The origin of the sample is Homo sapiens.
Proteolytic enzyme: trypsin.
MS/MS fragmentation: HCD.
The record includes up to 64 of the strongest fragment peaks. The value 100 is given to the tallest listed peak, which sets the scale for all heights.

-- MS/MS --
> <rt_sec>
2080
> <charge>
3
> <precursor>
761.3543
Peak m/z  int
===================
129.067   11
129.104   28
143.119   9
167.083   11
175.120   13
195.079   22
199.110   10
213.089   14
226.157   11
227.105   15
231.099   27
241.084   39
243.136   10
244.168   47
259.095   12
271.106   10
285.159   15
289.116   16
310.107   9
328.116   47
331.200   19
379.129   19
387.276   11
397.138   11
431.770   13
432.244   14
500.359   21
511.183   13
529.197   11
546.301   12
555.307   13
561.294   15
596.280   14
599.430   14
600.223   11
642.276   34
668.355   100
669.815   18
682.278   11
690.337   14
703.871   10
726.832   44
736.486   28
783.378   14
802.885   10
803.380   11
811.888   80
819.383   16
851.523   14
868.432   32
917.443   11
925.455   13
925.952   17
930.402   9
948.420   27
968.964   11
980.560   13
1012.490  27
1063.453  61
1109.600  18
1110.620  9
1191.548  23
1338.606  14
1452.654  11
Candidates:
1. EESSNLGINFKDEEEETSPK, 0.99
Chemical formula: C95H148N24O41; Monoisotopic mass: 2281.0234 Da; Mass error: +7.7 ppm; Intensity explained: 62%; Cleavages seen: 17 of 19; Taxon: Homo sapiens; Order taken from the database: P19-K20
Annotation:
* 129.104 = y1-H2O
* 226.157 = y2-H2O
* 231.099 = a2
* 241.084 = b2-H2O
* 244.168 = y2
* 259.095 = b2
* 271.106 = internal SSN-H2O
* 285.159 = internal NLG
* 289.116 = internal SSN
* 328.116 = b3-H2O
* 331.200 = y3
* 432.244 = y4
* 529.197 = b5-H2O
* 561.294 = y5
* 596.280 = y10++
* 642.276 = b6-H2O
* 669.815 = y11++
* 690.337 = y6
* 726.832 = y12++
* 783.378 = y13++
* 802.885 = y14-H2O++
* 803.380 = y14-NH3++
* 811.888 = y14++
* 819.383 = y7
* 868.432 = y15++
* 925.455 = y16++
* 925.952 = y16++ iso1
* 948.420 = y8
* 968.964 = y17++
* 1012.490 = y18++
* 1063.453 = y9
* 1191.548 = y10
* 1338.606 = y11
* 1452.654 = y12